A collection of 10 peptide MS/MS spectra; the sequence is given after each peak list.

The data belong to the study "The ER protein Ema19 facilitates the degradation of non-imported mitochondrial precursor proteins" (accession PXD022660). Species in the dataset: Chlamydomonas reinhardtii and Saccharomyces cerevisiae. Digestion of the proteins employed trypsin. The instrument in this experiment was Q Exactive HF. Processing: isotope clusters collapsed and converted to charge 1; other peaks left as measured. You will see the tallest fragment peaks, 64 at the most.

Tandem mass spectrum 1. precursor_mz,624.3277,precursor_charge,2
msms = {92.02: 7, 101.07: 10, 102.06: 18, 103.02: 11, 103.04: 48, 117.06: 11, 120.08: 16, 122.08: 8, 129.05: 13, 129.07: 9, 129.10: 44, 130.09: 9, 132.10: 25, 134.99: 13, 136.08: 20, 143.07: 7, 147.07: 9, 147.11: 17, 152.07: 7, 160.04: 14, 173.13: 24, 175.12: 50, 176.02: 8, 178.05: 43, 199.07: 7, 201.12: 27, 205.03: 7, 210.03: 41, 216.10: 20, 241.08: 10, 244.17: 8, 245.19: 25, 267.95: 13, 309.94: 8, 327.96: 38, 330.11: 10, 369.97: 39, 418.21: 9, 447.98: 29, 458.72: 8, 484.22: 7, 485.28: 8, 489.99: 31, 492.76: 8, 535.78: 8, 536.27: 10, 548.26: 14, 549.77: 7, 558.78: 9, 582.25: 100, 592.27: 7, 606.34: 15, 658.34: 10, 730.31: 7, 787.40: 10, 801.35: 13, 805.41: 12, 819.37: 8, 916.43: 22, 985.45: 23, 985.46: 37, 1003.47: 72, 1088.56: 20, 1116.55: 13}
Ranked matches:
  KKDASQEESLI, 0.99
Mods: none | Precursor mass error: +0.3 ppm | Share of listed intensity explained: 24% | Organism: Saccharomyces cerevisiae
Marked peaks:
y1 132.10
y2 245.19
b6 658.34
b7 787.40
b8 916.43
b8++ 458.72
b9 1003.47
b10 1116.55
b10++ 558.78
b9-H2O 985.46
b10-H2O++ 549.77
a10 1088.56
immonium Q 101.07
immonium E 102.06

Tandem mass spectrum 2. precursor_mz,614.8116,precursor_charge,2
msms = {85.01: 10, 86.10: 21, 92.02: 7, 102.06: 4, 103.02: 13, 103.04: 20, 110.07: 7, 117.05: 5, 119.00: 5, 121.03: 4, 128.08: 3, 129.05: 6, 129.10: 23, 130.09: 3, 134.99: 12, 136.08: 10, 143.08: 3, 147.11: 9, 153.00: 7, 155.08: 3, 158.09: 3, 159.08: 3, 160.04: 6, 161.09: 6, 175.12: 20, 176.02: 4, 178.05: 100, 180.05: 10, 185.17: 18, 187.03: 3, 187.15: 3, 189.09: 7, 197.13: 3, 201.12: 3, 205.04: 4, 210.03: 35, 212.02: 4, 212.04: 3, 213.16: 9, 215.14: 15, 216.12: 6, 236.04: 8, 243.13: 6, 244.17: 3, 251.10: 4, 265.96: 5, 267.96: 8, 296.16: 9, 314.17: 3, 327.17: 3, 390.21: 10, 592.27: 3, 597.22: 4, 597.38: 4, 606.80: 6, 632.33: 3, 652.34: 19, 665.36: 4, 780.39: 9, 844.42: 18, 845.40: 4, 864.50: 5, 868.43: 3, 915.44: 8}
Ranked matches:
  EIAAPDNINGSK, 0.90
Mods: none | Precursor mass error: -0.7 ppm | Share of listed intensity explained: 21% | Organism: Saccharomyces cerevisiae
Marked peaks:
y1 147.11
y6 632.33
y8 844.42
y9 915.44
b2 243.13
b3 314.17
y1-H2O 129.10
y1-NH3 130.09
b3-H2O 296.16
a1 102.06
a2 215.14
immonium L/I 86.10

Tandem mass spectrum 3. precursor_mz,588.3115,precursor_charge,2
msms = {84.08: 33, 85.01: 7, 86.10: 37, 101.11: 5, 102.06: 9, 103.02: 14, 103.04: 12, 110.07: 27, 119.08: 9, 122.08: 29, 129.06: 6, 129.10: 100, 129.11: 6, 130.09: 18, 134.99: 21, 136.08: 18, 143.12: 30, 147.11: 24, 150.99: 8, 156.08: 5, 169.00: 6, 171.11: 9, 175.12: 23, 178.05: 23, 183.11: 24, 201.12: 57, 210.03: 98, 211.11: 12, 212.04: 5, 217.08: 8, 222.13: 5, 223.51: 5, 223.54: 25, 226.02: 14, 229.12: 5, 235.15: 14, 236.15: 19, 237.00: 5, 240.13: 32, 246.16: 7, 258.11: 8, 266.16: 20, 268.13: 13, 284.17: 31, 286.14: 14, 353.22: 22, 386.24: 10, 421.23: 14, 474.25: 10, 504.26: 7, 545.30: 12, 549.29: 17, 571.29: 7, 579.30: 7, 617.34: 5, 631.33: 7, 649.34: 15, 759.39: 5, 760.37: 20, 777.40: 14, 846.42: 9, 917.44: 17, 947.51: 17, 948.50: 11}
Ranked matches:
  EVGIQEVHHK, 0.99
Mods: none | Precursor mass error: -0.9 ppm | Share of listed intensity explained: 45% | Organism: Saccharomyces cerevisiae
Marked peaks:
y1 147.11
y2 284.17
y3 421.23
y5 649.34
y6 777.40
y8 947.51
y8++ 474.25
b2 229.12
b3 286.14
y1-H2O 129.10
y1-NH3 130.09
y2-H2O 266.16
y5-H2O 631.33
y6-H2O 759.39
y6-NH3 760.37
b2-H2O 211.11
b3-H2O 268.13
a1 102.06
a2 201.12
immonium K-NH3 84.08
immonium L/I 86.10
immonium K 101.11
immonium H 110.07

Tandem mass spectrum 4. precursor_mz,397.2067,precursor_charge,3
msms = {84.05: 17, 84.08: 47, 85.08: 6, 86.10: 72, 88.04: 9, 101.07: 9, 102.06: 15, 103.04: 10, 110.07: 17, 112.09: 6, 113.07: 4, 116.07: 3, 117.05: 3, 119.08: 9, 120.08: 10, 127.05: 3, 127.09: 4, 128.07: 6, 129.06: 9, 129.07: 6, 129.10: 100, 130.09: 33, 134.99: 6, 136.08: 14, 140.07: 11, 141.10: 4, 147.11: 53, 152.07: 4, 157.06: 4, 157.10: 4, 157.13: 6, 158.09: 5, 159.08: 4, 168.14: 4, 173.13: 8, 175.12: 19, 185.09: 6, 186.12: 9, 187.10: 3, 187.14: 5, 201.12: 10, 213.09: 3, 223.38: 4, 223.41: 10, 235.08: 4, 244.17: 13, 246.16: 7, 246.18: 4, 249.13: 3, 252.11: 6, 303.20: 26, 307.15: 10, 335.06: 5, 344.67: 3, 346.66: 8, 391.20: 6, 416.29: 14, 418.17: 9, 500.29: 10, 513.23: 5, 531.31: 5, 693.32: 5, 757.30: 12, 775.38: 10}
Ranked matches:
  QTGKDEDLGVK, 0.99
Mods: none | Precursor mass error: -0.3 ppm | Share of listed intensity explained: 58% | Organism: Saccharomyces cerevisiae
Marked peaks:
y1 147.11
y2 246.18
y3 303.20
y4 416.29
y5 531.31
y7 775.38
y1-H2O 129.10
y1-NH3 130.09
b2-NH3 213.09
b5-NH3 513.23
b7-NH3 757.30
a1 101.07
precursor-H2O+++ 391.20
immonium E-H2O 84.05
immonium K-NH3 84.08
immonium L/I 86.10
immonium D 88.04
immonium E 102.06

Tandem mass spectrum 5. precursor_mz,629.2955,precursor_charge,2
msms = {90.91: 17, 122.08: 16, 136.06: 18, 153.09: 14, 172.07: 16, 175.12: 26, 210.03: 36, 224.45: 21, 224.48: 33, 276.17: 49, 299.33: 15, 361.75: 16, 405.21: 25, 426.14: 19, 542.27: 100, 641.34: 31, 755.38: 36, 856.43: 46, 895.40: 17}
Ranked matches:
  [Acetyl]-SGNTTNVHETR, 0.99
Mods: acetylation on the N-terminus | Precursor mass error: +1.5 ppm | Share of listed intensity explained: 60% | Organism: Saccharomyces cerevisiae
Marked peaks:
y1 175.12
y2 276.17
y3 405.21
y4 542.27
y5 641.34
y6 755.38
y7 856.43
int GN 172.07

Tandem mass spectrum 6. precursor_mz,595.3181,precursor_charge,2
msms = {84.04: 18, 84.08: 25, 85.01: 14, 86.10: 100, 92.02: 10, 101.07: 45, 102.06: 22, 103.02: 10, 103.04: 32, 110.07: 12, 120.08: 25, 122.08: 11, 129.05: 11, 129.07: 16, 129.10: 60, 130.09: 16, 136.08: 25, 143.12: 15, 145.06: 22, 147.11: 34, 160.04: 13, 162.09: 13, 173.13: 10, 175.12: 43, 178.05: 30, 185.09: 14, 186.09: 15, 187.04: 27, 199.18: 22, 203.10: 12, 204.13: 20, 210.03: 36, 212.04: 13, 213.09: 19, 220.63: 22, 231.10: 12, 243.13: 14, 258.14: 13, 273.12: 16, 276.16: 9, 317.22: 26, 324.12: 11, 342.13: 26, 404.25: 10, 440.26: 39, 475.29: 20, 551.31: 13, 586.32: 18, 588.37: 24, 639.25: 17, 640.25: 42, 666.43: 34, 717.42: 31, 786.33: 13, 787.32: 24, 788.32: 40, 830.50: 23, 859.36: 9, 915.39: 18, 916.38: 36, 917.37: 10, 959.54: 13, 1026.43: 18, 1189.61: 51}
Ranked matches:
  ETELELAKEK, 0.99
Mods: none | Precursor mass error: -1.8 ppm | Share of listed intensity explained: 35% | Organism: Saccharomyces cerevisiae
Marked peaks:
y1 147.11
y2 276.16
y3 404.25
y4 475.29
y5 588.37
y6 717.42
y7 830.50
y8 959.54
b2 231.10
y1-H2O 129.10
y1-NH3 130.09
y2-H2O 258.14
b2-H2O 213.09
b3-H2O 342.13
a1 102.06
a2 203.10
precursor-H2O++ 586.32
immonium E-H2O 84.04
immonium K-NH3 84.08
immonium L/I 86.10

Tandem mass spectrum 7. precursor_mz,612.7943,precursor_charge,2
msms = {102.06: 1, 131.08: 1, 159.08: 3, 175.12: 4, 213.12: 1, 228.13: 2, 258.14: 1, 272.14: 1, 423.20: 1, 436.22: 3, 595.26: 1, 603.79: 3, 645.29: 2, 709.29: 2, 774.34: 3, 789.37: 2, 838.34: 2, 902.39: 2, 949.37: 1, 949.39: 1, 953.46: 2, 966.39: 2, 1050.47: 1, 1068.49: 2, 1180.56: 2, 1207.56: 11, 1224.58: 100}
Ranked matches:
  RDTSLSESSSR, 0.90
Mods: none | Precursor mass error: -0.1 ppm | Share of listed intensity explained: 76% | Organism: Saccharomyces cerevisiae
Marked peaks:
y1 175.12
y4 436.22
y9 953.46
y10 1068.49
b2 272.14
b7 789.37
b10 1050.47
precursor-H2O++ 603.79
precursor 1224.58
immonium E 102.06

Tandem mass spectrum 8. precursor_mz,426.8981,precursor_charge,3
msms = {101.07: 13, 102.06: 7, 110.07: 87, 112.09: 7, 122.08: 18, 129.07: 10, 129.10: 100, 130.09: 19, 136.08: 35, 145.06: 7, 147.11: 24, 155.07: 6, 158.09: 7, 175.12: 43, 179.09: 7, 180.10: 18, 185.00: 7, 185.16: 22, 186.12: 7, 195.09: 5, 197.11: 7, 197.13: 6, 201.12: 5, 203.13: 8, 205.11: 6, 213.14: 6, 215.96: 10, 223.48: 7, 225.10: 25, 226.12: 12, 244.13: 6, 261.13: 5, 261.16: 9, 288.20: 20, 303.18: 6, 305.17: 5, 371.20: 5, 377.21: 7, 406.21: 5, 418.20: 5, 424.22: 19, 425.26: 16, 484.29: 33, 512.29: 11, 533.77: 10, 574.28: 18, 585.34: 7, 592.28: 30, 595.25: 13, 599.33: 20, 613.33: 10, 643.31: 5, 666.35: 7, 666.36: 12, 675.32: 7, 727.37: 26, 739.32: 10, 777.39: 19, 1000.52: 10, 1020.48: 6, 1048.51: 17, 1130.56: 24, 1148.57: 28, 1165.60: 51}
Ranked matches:
  LVRDEGGKYNK, 0.99
Mods: none | Precursor mass error: -0.3 ppm | Share of listed intensity explained: 47% | Organism: Saccharomyces cerevisiae
Marked peaks:
y1 147.11
y2 261.16
y3 424.22
y5++ 305.17
y6 666.36
y9++ 533.77
y10 1165.60
b4 484.29
b5 613.33
b7 727.37
y1-H2O 129.10
y1-NH3 130.09
y2-NH3 244.13
y7-H2O 777.39
y9-H2O 1048.51
y10-NH3 1148.57
b9-H2O 1000.52
a2 185.16
a5 585.34
int VRD 371.20
immonium E 102.06
immonium R-NH3 112.09
immonium Y 136.08

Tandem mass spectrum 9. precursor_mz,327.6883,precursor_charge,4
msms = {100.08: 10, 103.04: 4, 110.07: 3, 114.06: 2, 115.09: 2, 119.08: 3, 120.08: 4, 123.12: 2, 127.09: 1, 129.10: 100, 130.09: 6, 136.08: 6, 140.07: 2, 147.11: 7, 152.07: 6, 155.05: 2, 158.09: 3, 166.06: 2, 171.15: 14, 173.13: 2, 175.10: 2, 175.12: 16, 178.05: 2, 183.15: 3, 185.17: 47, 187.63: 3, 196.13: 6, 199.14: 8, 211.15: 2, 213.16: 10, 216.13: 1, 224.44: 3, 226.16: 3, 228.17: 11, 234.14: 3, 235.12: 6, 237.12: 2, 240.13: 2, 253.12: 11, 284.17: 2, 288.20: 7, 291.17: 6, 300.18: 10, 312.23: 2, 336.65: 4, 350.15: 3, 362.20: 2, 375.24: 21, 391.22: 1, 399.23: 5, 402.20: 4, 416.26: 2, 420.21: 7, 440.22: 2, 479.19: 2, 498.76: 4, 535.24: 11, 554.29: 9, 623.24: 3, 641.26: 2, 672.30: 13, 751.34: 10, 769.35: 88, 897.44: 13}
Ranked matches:
  VVIVKPHDEGSK, 0.99
Mods: none | Precursor mass error: -0.3 ppm | Share of listed intensity explained: 56%
Marked peaks:
y1 147.11
y2 234.14
y3 291.17
y4 420.21
y5 535.24
y6 672.30
y6++ 336.65
y7 769.35
y8 897.44
y9++ 498.76
b2 199.14
b3 312.23
y1-H2O 129.10
y1-NH3 130.09
y2-H2O 216.13
y4-H2O 402.20
y7-H2O 751.34
y8-H2O++ 440.22
a2 171.15
int PHD 350.15
int PHDE 479.19
int PHDEGS 623.24
immonium H 110.07

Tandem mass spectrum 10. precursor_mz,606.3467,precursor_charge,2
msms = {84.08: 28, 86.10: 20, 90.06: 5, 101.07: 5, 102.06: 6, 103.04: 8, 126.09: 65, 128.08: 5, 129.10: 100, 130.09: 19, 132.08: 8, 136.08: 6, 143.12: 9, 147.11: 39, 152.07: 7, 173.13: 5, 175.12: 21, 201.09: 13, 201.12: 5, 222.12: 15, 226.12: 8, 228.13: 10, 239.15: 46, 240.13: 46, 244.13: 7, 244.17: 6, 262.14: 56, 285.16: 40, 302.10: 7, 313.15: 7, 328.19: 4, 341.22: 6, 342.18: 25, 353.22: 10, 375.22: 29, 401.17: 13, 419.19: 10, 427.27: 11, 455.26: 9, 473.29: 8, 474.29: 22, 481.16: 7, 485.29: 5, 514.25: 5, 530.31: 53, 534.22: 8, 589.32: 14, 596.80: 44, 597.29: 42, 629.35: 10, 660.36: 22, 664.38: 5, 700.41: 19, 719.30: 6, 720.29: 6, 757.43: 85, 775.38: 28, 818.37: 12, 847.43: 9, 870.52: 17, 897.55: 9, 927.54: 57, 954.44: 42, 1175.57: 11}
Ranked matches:
  AGGVGLNIIGANR, 0.90
Mods: none | Precursor mass error: +0.5 ppm | Share of listed intensity explained: 28% | Organism: Chlamydomonas reinhardtii
Marked peaks:
y1 175.12
y5 530.31
y7 757.43
y8 870.52
y9 927.54
b4 285.16
b5 342.18
b6 455.26
b8-H2O 664.38
a2 101.07
a6 427.27
int LNI 341.22
immonium L/I 86.10